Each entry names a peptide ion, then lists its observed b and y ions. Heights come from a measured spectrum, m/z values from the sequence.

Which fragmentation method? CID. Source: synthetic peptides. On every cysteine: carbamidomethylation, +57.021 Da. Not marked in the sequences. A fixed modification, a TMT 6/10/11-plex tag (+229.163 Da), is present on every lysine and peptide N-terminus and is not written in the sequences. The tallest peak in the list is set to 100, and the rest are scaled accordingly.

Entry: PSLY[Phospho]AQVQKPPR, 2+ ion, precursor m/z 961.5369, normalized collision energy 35
272.172 ... 1 <y2>
369.224 ... 74 <y3>
414.255 ... 19 <b2>
477.308 ... 5 <y6++>
527.339 ... 21 <b3>
541.338 ... 3 <y7++>
576.856 ... 22 <y8++>
698.371 ... 10 <y9++>
726.482 ... 66 <y4>
770.369 ... 26 <b4>
777.428 ... 36 <b9++>
798.429 ... 14 <y11++>
841.406 ... 14 <b5>
854.541 ... 51 <y5>
874.481 ... 51 <b11++>
953.609 ... 58 <y6>
969.464 ... 20 <b6>
1068.533 ... 34 <b7>
1081.668 ... 23 <y7>
1152.705 ... 38 <y8>
1196.591 ... 54 <b8>
1395.735 ... 19 <y9>
1508.819 ... 14 <y10>
1553.849 ... 100 <b9>
1595.851 ... 10 <y11>
1650.902 ... 6 <b10>
1747.955 ... 19 <b11>

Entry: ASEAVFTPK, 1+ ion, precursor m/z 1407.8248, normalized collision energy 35
473.328 ... 44 <y2>
517.282 ... 22 <b3>
574.376 ... 15 <y3>
588.319 ... 33 <b4>
687.387 ... 54 <b5>
721.445 ... 24 <y4>
820.513 ... 9 <y5>
834.456 ... 69 <b6>
891.550 ... 39 <y6>
935.504 ... 100 <b7>
1020.593 ... 3 <y7>
1032.556 ... 2 <b8>
1107.625 ... 16 <y8>

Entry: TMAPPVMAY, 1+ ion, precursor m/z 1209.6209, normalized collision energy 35
462.258 ... 10 <b2>
533.295 ... 35 <b3>
580.280 ... 1 <y5>
630.348 ... 4 <b4>
677.333 ... 54 <y6>
748.370 ... 3 <y7>
826.469 ... 20 <b6>
957.510 ... 32 <b7>
1028.547 ... 100 <b8>

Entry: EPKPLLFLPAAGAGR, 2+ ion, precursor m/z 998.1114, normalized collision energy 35
359.213 ... 5 <b1>
360.199 ... 1 <y4>
599.326 ... 7 <y7>
642.410 ... 3 <b7++>
698.952 ... 7 <b8++>
712.410 ... 4 <y8>
770.482 ... 3 <y13++>
782.997 ... 1 <b10++>
813.523 ... 8 <b3>
819.009 ... 100 <y14++>
847.026 ... 2 <b12++>
859.478 ... 5 <y9>
882.545 ... 1 <b13++>
910.576 ... 2 <b4>
972.562 ... 3 <y10>
1023.660 ... 2 <b5>
1136.744 ... 3 <b6>
1182.699 ... 31 <y12>
1283.813 ... 4 <b7>
1396.897 ... 6 <b8>
1636.024 ... 1 <b11>
1637.010 ... 13 <y14>

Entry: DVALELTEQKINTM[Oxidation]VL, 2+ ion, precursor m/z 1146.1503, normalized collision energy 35
345.197 ... 14 <b1>
444.266 ... 19 <b2>
515.303 ... 38 <b3>
628.387 ... 38 <b4>
757.429 ... 71 <b5>
793.464 ... 71 <b10++>
850.006 ... 100 <b11++>
870.513 ... 48 <b6>
907.027 ... 71 <b12++>
957.551 ... 67 <b13++>
971.561 ... 24 <b7>
1031.069 ... 62 <b14++>
1063.638 ... 19 <y7>
1080.603 ... 81 <b15++>
1100.604 ... 29 <b8>
1191.697 ... 19 <y8>
1228.662 ... 24 <b9>
1320.740 ... 14 <y9>
1421.787 ... 24 <y10>
1534.871 ... 24 <y11>
1585.920 ... 24 <b10>
1663.914 ... 14 <y12>
1699.004 ... 29 <b11>
1776.998 ... 5 <y13>
1813.047 ... 10 <b12>
1848.035 ... 5 <y14>
1947.103 ... 5 <y15>